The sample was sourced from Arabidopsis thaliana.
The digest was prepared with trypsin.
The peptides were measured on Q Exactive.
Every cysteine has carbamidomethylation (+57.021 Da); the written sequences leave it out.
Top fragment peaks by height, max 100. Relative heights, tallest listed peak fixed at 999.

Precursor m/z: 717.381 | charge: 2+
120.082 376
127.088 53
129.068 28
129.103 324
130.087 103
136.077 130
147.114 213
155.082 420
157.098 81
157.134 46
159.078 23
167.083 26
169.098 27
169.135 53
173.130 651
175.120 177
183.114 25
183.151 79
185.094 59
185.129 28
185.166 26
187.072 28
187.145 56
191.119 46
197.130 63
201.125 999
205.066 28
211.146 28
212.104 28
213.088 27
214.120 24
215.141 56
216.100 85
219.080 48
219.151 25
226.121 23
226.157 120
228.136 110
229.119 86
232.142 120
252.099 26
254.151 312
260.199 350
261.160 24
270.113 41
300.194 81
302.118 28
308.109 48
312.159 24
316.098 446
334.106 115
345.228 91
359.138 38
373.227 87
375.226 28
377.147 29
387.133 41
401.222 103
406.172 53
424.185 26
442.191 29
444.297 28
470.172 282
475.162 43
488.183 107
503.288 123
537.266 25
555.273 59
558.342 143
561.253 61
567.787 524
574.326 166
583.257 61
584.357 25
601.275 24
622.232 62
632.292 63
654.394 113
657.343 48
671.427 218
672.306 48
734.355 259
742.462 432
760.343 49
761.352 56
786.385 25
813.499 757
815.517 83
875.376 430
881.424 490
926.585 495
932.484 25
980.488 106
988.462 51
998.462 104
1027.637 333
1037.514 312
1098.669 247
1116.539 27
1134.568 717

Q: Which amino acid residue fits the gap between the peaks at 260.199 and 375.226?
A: That is a gap of 115.027, so it matches aspartate (D) (residue mass 115.027).

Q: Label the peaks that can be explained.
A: {"147.114": "y1 +K", "260.199": "y2 +L", "375.226": "y3 +D", "503.288": "y5 +GA", "574.326": "y6 +A", "734.355": "y7 +C", "881.424": "y8 +F", "980.488": "y9 +V", "1037.514": "y10 +G", "1134.568": "y11 +P", "567.787": "y11 2+", "201.125": "b2 +SL", "300.194": "b3 +V", "129.103": "y1-H2O", "130.087": "y1-NH3", "183.114": "b2-H2O", "173.130": "a2", "254.151": "internal VPG", "401.222": "internal PGVF", "561.253": "internal PGVFC", "632.292": "internal PGVFCA", "120.082": "immonium F"}

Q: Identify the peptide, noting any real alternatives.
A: SLVPGVFCAGADLK
Estimated probability: 99%

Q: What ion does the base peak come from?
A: m/z 201.125: b2, the first 2 residues (SL), charge 1+.

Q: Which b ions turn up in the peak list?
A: b2 and b3.